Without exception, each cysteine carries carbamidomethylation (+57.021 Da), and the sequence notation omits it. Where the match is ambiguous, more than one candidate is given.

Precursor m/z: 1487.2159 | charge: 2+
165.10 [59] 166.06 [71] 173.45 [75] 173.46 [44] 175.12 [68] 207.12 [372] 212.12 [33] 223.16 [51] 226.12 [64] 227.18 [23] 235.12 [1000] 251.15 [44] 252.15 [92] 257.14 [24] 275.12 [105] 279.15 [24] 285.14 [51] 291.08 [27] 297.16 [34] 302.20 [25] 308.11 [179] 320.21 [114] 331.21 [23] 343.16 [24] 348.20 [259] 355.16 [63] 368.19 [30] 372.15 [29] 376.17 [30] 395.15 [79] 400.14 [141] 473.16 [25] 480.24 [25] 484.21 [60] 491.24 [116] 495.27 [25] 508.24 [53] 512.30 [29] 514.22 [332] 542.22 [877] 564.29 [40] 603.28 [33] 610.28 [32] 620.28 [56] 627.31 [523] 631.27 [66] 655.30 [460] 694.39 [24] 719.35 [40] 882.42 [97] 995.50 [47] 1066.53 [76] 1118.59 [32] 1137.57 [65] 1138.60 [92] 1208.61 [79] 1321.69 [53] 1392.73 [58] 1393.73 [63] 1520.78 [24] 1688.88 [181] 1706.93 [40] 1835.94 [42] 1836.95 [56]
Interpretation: FCPHIPQEEFPAQALAAAIYVECGVR (confidence 0.90)
Share of listed intensity explained: 59% | Backbone bonds with an ion: 18 of 25 | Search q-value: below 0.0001 | From protein: Tyrosine phenol-lyase (tpl, Q8RHM6) | Residues: 355-380 | Taxon: Fusobacterium nucleatum
Annotated peaks:
- y1, 175.12
- y3, 331.21
- y4, 491.24
- y5, 620.28
- y6, 719.35
- y7, 882.42
- y8, 995.50
- y9, 1066.53
- y10, 1137.57
- y11, 1208.61
- y12, 1321.69
- y13, 1392.73
- y14, 1520.78
- y16, 1688.88
- y17, 1835.94
- b2, 308.11
- b4, 542.22
- b5, 655.30
- a4, 514.22
- a5, 627.31
- internal-PAQ, 297.16
- internal-PHI, 348.20
- internal-PQE, 355.16
- internal-PAQA, 368.19
- internal-CPH, 395.15
- internal-PQEE, 484.21
- internal-CPHI, 508.24
- internal-PQEEF, 631.27
- y13 M+1, 1393.73
- y17 M+1, 1836.95

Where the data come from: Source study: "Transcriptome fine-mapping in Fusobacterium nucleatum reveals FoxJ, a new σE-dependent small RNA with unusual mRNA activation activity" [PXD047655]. The sample was taken from Fusobacterium nucleatum subsp. nucleatum ATCC 23726. Sample details: strain: ATCC 23726; material: cells; genome: NZ_CP028109.1. Protein digestion was performed with trypsin. MS2 spectra: HCD, acquired on Orbitrap Fusion.